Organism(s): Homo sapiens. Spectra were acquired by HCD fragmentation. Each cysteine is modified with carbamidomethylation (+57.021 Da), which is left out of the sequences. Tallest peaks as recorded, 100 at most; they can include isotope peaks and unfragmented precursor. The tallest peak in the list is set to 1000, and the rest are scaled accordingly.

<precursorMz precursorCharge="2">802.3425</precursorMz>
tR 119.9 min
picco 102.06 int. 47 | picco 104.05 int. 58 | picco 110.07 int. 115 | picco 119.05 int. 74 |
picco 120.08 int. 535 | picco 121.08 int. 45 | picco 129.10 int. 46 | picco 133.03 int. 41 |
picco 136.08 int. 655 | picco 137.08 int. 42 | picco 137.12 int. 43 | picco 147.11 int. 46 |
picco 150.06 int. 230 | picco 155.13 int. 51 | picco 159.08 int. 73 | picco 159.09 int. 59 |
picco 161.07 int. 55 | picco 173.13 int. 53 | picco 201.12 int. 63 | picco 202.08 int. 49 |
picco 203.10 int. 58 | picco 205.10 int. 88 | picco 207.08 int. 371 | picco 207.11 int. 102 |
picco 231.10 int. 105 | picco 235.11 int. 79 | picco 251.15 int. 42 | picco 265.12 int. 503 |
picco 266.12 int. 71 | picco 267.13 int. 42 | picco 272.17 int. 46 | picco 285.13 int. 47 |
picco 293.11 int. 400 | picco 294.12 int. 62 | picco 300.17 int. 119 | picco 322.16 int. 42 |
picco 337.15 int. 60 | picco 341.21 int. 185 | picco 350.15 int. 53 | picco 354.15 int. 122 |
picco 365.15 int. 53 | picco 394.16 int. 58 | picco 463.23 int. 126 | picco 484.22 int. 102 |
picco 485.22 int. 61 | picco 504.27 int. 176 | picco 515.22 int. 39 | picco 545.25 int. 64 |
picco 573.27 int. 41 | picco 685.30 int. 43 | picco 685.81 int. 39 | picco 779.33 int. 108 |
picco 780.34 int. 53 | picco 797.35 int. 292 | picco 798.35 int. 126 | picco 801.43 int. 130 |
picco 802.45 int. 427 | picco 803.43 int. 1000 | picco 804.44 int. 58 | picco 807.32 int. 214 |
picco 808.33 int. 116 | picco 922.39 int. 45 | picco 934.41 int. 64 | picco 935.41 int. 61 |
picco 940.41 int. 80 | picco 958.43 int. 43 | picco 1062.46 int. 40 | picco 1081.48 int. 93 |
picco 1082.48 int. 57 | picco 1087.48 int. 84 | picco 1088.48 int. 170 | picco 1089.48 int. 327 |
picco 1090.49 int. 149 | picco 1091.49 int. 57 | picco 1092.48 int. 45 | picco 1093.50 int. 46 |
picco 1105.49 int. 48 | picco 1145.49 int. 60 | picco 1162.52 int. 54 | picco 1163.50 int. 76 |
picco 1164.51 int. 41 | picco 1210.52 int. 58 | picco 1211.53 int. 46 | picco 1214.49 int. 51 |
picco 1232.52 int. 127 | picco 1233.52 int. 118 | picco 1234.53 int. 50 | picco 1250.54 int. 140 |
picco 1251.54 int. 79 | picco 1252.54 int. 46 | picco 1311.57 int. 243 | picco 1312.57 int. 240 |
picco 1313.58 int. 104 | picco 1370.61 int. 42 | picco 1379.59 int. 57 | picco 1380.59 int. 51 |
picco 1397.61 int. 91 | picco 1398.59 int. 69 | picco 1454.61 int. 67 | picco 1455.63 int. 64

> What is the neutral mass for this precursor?
1602.670 Da, obtained as 2 × (m/z − 1.00728).

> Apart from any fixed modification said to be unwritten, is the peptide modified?
Modifications to report: none.

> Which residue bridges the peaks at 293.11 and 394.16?
The two peaks differ by 101.05; this matches threonine (T), residue mass 101.05.

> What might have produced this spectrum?
YETEFHPGTTSFGM
Est. probability: 99%

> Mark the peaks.
150.06: y1 | 207.08: y2 | 354.15: y3 | 797.35: y8 | 934.41: y9 | 1081.48: y10 | 1210.52: y11 | 1311.57: y12 | 293.11: b2 | 394.16: b3 | 807.32: b6 | 1062.46: b9 | 1163.50: b10 | 1250.54: b11 | 1397.61: b12 | 1454.61: b13 | 779.33: y8-H2O | 1145.49: b10-H2O | 1232.52: b11-H2O | 1379.59: b12-H2O | 265.12: a2 | 159.08: int. GT | 203.10: int. TT | 205.10: int. FG | 207.11: int. SF-CO | 231.10: int. ET | 235.11: int. SF | 285.13: int. FH | 102.06: Imm-E | 104.05: Imm-M | 110.07: Imm-H | 120.08: Imm-F | 136.08: Imm-Y | 121.08: Imm-F 13C | 137.08: Imm-Y 13C | 266.12: a2 13C | 294.12: b2 13C | 780.34: y8-H2O 13C | 798.35: y8 13C | 808.33: b6 13C | 935.41: y9 13C | 1082.48: y10 13C | 1164.51: b10 13C | 1211.53: y11 13C | 1233.52: b11-H2O 13C | 1234.53: b11-H2O 13C2 | 1251.54: b11 13C | 1252.54: b11 13C2 | 1312.57: y12 13C | 1313.58: y12 13C2 | 1380.59: b12-H2O 13C

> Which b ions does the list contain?
b2, b3, b6, b9, b10, b11, b12 and b13.